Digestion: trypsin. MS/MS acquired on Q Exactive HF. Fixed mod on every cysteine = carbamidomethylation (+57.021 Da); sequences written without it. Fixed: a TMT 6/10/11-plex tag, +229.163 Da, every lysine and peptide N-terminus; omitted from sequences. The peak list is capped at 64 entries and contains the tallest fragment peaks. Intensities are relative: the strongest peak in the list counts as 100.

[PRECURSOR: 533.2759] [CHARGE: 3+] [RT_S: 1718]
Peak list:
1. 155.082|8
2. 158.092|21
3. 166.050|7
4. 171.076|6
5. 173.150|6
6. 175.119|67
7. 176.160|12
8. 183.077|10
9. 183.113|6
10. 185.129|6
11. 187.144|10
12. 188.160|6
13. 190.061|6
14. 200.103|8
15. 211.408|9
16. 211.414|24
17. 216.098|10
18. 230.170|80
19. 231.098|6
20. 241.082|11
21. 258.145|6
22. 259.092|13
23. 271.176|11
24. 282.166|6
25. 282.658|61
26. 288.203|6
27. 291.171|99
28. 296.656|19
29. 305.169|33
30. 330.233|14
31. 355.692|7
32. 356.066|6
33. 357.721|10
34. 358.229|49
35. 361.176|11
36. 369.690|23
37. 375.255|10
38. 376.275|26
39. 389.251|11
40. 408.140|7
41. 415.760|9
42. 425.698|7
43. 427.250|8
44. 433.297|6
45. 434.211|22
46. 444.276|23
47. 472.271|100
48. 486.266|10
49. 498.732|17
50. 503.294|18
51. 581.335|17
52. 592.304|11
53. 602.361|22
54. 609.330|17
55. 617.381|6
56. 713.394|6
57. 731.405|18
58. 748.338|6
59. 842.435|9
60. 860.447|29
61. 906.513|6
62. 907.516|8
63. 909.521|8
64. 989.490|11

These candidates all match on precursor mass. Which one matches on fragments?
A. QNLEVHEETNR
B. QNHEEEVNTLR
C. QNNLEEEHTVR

Answer: B, QNHEEEVNTLR.

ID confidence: almost certain, 99%
Assigned peaks:
b2	472.27
whole tag	230.17
y1	175.12
b1	358.23
b3^2+	305.17
y7	860.45
a2	444.28
b4^2+	369.69
y5	602.36
b5^2+	434.21
y1-17	158.09
b3-17^2+	296.66
y6	731.41
y4	503.29
b3	609.33
b6^2+	498.73
a3	581.34
a1	330.23
int. EE	259.09
b4-17^2+	361.18
b3-17	592.30
int. EE-18	241.08
y2-17	271.18
y8	989.49
y3	389.25
int. NT	216.10
y4-17	486.27
y7-18	842.44
b5-17^2+	425.70
y2	288.20
y6-18	713.39
int. EE-28	231.10